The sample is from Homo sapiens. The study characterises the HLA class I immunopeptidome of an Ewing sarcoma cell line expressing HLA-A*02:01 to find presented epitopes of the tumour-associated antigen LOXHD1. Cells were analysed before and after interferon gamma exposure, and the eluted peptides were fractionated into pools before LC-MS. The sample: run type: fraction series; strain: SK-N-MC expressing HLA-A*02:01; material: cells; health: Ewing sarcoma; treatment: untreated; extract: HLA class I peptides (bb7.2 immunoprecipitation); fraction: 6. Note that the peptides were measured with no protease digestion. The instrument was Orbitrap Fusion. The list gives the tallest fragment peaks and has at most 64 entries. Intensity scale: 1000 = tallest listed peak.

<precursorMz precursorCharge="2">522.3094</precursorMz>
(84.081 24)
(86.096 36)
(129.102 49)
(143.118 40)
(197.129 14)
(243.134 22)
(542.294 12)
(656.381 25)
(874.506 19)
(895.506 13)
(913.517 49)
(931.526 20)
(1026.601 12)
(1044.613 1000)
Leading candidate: GLDKQIKEI
Confidence: uncertain
Measured neutral mass: 1042.604 Da
Peak identities:
84.081	K-17 immonium
86.096	L/I immonium
143.118	a(2)
243.134	y(2)-18
542.294	b(5)
895.506	b(8)-17